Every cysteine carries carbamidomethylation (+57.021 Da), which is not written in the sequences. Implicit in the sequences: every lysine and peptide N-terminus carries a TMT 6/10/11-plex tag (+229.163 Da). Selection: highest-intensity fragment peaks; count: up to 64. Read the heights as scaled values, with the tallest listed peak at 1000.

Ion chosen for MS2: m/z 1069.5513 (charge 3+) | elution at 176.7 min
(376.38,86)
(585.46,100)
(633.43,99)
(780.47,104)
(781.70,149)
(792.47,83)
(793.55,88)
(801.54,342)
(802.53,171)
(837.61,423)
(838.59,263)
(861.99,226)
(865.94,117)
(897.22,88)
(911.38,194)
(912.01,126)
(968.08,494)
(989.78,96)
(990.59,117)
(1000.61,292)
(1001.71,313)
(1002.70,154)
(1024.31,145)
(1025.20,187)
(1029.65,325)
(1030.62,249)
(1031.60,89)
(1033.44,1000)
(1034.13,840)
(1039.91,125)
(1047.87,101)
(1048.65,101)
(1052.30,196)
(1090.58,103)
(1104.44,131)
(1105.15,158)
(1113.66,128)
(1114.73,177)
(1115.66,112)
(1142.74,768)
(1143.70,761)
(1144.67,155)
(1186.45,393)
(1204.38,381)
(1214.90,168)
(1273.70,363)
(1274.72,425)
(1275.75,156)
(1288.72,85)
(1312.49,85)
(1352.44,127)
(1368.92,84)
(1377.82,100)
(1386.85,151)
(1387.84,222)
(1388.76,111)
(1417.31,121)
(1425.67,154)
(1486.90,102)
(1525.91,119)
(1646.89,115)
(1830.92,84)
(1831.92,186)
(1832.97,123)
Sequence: EILTDNNIPHGQCVICLYGFQEK
Match probability: 99%
Next best: n/a
Modified residues: only the fixed ones
Bonds covered: 14 of 22
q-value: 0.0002
Taxon: Homo sapiens
Observed mass: 3205.632 Da
Stretches of unproven order: E1-L3, T4-D5, P9-H10, G11-Q12, C13-V14, Q21-E22
Peak annotations:
| m/z | ion |
|---|---|
| 376.38 | y1 |
| 585.46 | b3 |
| 633.43 | y3 |
| 780.47 | y4 |
| 781.70 | b12^2 |
| 801.54 | b5 |
| 802.53 | b5 iso1 |
| 837.61 | y5 |
| 838.59 | y5 iso1 |
| 911.38 | b14^2 |
| 1000.61 | y6 |
| 1024.31 | y15-H2O^2 |
| 1029.65 | b7 |
| 1030.62 | b7 iso1 |
| 1033.44 | y15^2 |
| 1047.87 | b16^2 |
| 1104.44 | b17^2 |
| 1113.66 | y7 |
| 1114.73 | a8 |
| 1142.74 | b8 |
| 1273.70 | y8 |
| 1386.85 | y9 |
| 1830.92 | y13 |

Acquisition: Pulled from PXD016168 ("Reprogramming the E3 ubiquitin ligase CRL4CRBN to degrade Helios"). Organism(s): Homo sapiens. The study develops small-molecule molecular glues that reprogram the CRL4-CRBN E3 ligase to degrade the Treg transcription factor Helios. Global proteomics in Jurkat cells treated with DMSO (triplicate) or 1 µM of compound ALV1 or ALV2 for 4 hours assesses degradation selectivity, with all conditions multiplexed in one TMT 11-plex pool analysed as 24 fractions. Sample conditions: run type: fraction series; strain: Jurkat; material: cells; health: T-cell acute lymphoblastic leukemia cell line; time: 4 hours; tmt channels: vehicle (DMSO) x3, ALV1 1 µM, ALV2 1 µM; fraction: 15. Protein cleavage by trypsin. Fragmentation: CID; instrument: Orbitrap Fusion Lumos. Fragment tolerance: 0.5 m/z.